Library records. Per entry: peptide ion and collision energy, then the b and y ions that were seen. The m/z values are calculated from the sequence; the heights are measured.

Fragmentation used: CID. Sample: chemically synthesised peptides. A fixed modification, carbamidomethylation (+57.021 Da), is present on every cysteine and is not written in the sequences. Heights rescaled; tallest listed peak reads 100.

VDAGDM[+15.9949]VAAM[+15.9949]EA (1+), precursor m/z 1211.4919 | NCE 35
437.170 (1.00) <y4>
458.188 (4.00) <b5>
508.207 (4.00) <y5>
605.224 (13.00) <b6>
607.276 (5.00) <y6>
704.292 (45.00) <b7>
754.311 (25.00) <y7>
775.329 (31.01) <b8>
846.366 (39.99) <b9>
869.338 (4.00) <y8>
926.359 (9.00) <y9>
993.402 (64.01) <b10>
997.396 (33.01) <y10>
1112.423 (3.00) <y11>
1122.444 (100.00) <b11>

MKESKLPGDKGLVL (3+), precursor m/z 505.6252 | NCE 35
231.170 (4.00) <y2>
260.143 (8.00) <b2>
351.213 (2.00) <y7++>
359.202 (11.00) <b6++>
389.185 (7.00) <b3>
399.740 (37.01) <y8++>
407.728 (3.00) <b7++>
436.239 (1.00) <b8++>
456.282 (20.00) <y9++>
476.217 (2.00) <b4>
493.752 (20.00) <b9++>
520.329 (2.00) <y10++>
529.371 (2.00) <y5>
557.800 (2.00) <b10++>
563.845 (15.00) <y11++>
586.311 (8.00) <b11++>
604.312 (8.00) <b5>
628.366 (42.99) <y12++>
642.853 (18.01) <b12++>
644.398 (5.00) <y6>
692.387 (100.00) <b13++>
701.419 (10.00) <y7>
717.396 (18.99) <b6>
798.472 (27.00) <y8>
911.556 (3.00) <y9>

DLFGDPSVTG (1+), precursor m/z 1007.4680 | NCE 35
460.240 (27.00) <y5>
548.235 (3.00) <b5>
575.267 (2.00) <y6>
632.289 (5.00) <y7>
732.320 (6.00) <b7>
779.357 (9.00) <y8>
831.388 (100.00) <b8>
932.436 (50.00) <b9>

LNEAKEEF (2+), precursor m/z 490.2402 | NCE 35
166.086 (36.06) <y1>
228.134 (45.90) <b2>
276.637 (8.20) <y4++>
278.658 (1.64) <b5++>
295.129 (3.28) <y2>
312.155 (3.28) <y5++>
343.179 (29.52) <b6++>
357.177 (27.88) <b3>
376.677 (3.28) <y6++>
407.701 (54.10) <b7++>
424.171 (4.92) <y3>
428.214 (11.47) <b4>
433.698 (22.95) <y7++>
552.266 (19.68) <y4>
556.309 (3.28) <b5>
623.304 (52.44) <y5>
685.352 (6.56) <b6>
752.346 (100.00) <y6>
814.394 (62.30) <b7>
866.389 (14.76) <y7>

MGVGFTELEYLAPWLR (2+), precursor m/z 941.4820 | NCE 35
288.138 (2.00) <b3>
474.282 (2.00) <y3>
492.228 (2.00) <b5>
524.285 (5.00) <y8++>
571.335 (100.00) <y4>
642.372 (79.00) <y5>
695.872 (2.00) <y11++>
722.318 (2.00) <b7>
755.456 (16.00) <y6>
835.402 (5.00) <b8>
847.451 (7.00) <y14++>
918.520 (28.00) <y7>
964.444 (5.00) <b9>
1047.562 (18.01) <y8>
1127.508 (7.00) <b10>
1160.646 (8.00) <y9>
1240.592 (26.00) <b11>
1289.689 (7.00) <y10>
1311.629 (50.98) <b12>
1390.737 (17.00) <y11>
1537.805 (2.00) <y12>
1594.826 (3.00) <y13>
1707.845 (6.00) <b15>

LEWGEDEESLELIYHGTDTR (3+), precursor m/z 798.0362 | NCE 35
243.134 (3.00) <b2>
276.167 (7.00) <y2>
429.213 (2.00) <b3>
481.738 (1.00) <y8++>
486.235 (2.00) <b4>
549.263 (1.00) <y5>
602.801 (2.00) <y10++>
615.277 (2.00) <b5>
686.322 (1.00) <y6>
702.859 (4.00) <y12++>
767.381 (6.00) <y13++>
831.902 (5.00) <y14++>
849.385 (2.00) <y7>
889.416 (15.00) <y15++>
953.937 (12.00) <y16++>
982.448 (37.01) <y17++>
1058.971 (12.00) <b18++>
1075.553 (100.00) <y9>
1140.009 (1.00) <y19++>

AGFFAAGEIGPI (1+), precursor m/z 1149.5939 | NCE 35
399.260 (2.00) <y4>
494.240 (6.00) <b5>
565.277 (8.00) <b6>
585.324 (5.00) <y6>
622.298 (4.00) <b7>
656.361 (6.00) <y7>
727.398 (4.00) <y8>
751.341 (43.99) <b8>
864.425 (100.00) <b9>
874.467 (3.00) <y9>
921.446 (74.02) <b10>
1018.499 (18.99) <b11>
1021.535 (2.00) <y10>
1078.557 (2.00) <y11>

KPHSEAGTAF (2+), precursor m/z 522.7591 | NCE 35
166.086 (7.00) <y1>
226.155 (4.00) <b2>
237.123 (6.00) <y2>
395.193 (5.00) <y4>
404.701 (6.00) <b8++>
410.185 (1.00) <y8++>
440.220 (100.00) <b9++>
450.246 (13.00) <b4>
466.230 (5.00) <y5>
579.289 (9.00) <b5>
595.272 (4.00) <y6>
650.326 (5.00) <b6>
707.347 (3.00) <b7>
808.395 (10.00) <b8>
879.432 (16.00) <b9>
916.416 (1.00) <y9>

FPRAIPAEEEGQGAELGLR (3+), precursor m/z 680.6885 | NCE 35
288.203 (6.00) <y2>
345.224 (27.00) <y3>
422.238 (5.00) <y8++>
441.745 (7.00) <b8++>
450.749 (7.00) <y9++>
458.309 (24.00) <y4>
506.267 (13.00) <b9++>
515.270 (7.00) <y10++>
570.788 (60.01) <b10++>
579.791 (4.00) <y11++>
585.351 (25.00) <b5>
587.351 (30.00) <y5>
599.299 (24.00) <b11++>
644.312 (3.00) <y12++>
658.388 (22.00) <y6>
663.328 (100.00) <b12++>
691.839 (16.00) <b13++>
715.410 (77.98) <y7>
727.357 (47.00) <b14++>
728.357 (30.00) <y14++>
753.441 (5.00) <b7>
791.878 (48.00) <b15++>
843.468 (13.00) <y8>
848.420 (62.99) <b16++>
876.931 (24.00) <b17++>
882.483 (13.00) <b8>
898.469 (2.00) <y17++>
900.490 (32.01) <y9>
933.473 (34.01) <b18++>
1011.526 (11.00) <b9>
1029.532 (7.00) <y10>
1140.568 (9.00) <b10>
1158.575 (2.00) <y11>
1197.590 (4.00) <b11>

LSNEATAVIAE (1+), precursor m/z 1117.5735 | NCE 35
444.209 (2.00) <b4>
515.246 (3.00) <b5>
603.335 (4.00) <y6>
616.294 (3.00) <b6>
674.372 (1.00) <y7>
687.331 (13.00) <b7>
786.399 (70.02) <b8>
899.483 (100.00) <b9>
917.457 (3.00) <y9>
970.520 (93.99) <b10>